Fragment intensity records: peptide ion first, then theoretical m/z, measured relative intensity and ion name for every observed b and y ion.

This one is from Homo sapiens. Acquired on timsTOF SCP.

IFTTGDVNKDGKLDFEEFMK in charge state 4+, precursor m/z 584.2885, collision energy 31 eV
[278.153,415] y2
[425.222,396] y3
[554.264,402] y4
[622.305,478] y10^2
[683.307,490] y5
[695.372,528] b13^2
[743.866,999] y12^2
[800.887,949] y13^2
[830.375,138] y6
[907.935,572] y15^2
[936.446,528] y16^2
[945.402,170] y7
[986.970,547] y17^2
[1037.494,616] y18^2
[1058.486,371] y8

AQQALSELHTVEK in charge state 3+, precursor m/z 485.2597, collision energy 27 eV
[276.155,353] y2
[363.711,267] y6^2
[375.224,250] y3
[399.199,191] b4
[428.232,244] y7^2
[471.748,488] y8^2
[476.271,181] y4
[528.290,356] y9^2
[563.809,300] y10^2
[599.315,999] b6
[613.330,300] y5
[627.838,429] y11^2
[726.414,181] y6
[855.457,363] y7
[942.489,178] y8
[1126.610,142] y10

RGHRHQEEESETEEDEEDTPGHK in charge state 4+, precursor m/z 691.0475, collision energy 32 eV
[341.193,634] y3
[392.185,473] y7^2
[438.246,640] y4
[456.707,664] y8^2
[514.220,694] y9^2
[539.294,598] y5
[580.271,999] b9^2
[623.787,790] b10^2
[654.321,490] y6
[688.309,431] b11^2
[738.832,479] b12^2
[783.363,443] y7
[803.354,682] b13^2
[867.875,479] b14^2
[912.406,305] y8
[925.388,832] b15^2
[1027.433,526] y9
[1205.997,54] y20^2

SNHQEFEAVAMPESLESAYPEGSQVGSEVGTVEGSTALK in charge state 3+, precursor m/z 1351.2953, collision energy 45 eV
[576.335,522] y6
[705.378,516] y7
[835.878,849] b15^2
[900.399,999] b16^2
[905.494,131] y9
[943.390,575] b8
[966.481,307] y20^2
[1042.459,431] b9
[1060.965,973] b19^2
[1113.496,235] b10
[1244.536,398] b11
[1404.675,379] y28^2

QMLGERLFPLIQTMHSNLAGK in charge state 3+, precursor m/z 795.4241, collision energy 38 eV
[275.171,326] y3
[373.190,385] b3
[388.255,657] y4
[414.723,711] b7^2
[479.742,502] y9^2
[543.772,999] y10^2
[593.326,550] b10^2
[649.868,619] b11^2
[705.382,609] y13^2
[726.389,251] y7
[764.421,438] b13^2
[857.430,48] y8
[958.477,353] y9
[975.508,262] b8
[1055.550,726] b18^2
[1063.083,406] y19^2
[1086.536,48] y10
[1128.603,320] y20^2
[1185.645,337] b10

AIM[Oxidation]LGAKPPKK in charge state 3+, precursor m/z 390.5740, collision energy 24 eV
[275.208,635] y2
[332.164,464] b3
[363.237,491] y7^2
[372.261,403] y3
[419.779,889] y8^2
[469.313,337] y4
[493.297,546] y9^2
[502.269,541] b5
[597.408,999] y5
[668.445,464] y6
[725.467,260] y7
[838.551,315] y8